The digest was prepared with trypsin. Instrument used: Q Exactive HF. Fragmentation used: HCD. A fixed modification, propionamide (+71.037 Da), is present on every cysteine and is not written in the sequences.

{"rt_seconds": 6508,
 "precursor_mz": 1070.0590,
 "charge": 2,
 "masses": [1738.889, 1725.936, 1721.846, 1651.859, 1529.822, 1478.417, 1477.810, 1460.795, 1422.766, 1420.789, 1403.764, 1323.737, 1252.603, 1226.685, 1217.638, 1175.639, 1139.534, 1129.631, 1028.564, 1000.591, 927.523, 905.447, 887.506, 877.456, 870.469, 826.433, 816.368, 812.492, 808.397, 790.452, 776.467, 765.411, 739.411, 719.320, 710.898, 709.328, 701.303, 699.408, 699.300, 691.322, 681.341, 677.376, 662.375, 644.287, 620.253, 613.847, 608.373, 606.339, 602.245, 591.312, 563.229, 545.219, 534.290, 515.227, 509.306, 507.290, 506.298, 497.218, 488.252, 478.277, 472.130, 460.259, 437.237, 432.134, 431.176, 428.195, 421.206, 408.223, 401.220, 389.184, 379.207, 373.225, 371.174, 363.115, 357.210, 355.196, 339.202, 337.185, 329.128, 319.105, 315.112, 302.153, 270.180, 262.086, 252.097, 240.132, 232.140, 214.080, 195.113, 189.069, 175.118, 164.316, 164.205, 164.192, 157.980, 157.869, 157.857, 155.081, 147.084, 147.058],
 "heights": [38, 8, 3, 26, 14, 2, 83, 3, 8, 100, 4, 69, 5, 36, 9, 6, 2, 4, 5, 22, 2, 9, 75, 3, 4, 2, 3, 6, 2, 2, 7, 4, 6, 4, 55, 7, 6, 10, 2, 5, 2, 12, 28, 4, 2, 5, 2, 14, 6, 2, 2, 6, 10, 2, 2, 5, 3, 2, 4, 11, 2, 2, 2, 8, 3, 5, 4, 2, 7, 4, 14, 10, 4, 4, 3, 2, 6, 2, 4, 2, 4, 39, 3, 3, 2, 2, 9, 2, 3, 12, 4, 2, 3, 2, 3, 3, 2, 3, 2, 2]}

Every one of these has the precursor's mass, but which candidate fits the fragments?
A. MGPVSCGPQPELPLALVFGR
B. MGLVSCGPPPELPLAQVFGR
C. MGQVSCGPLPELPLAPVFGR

Best fit: B

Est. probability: 0.99
Identified fragments: 155.081 [internal GP], 175.118 [y_1], 189.069 [b_2], 195.113 [internal PP], 232.140 [y_2], 262.086 [internal SC], 270.180 [internal GLV], 302.153 [b_3], 319.105 [internal SCG], 329.128 [internal CGP], 357.210 [internal GLVS], 373.225 [a_4], 379.207 [y_3], 401.220 [b_4], 421.206 [internal PPPE], 437.237 [internal PPEL], 460.259 [a_5], 478.277 [y_4], 488.252 [b_5], 509.306 [internal PLAQV], 534.290 [internal PPPEL], 606.339 [y_5], 613.847 [y_11++], 644.287 [b_6-H2O], 662.375 [y_12++], 677.376 [y_6], 691.322 [a_7], 701.303 [b_7-H2O], 710.898 [y_13++], 719.320 [b_7], 739.411 [y_14++], 790.452 [y_7], 816.368 [b_8], 826.433 [y_15++], 887.506 [y_8], 1000.591 [y_9], 1129.631 [y_10], 1226.685 [y_11], 1252.603 [b_12], 1323.737 [y_12], 1403.764 [y_13-NH3], 1420.789 [y_13], 1460.795 [y_14-NH3], 1477.810 [y_14], 1651.859 [y_15], 1738.889 [y_16]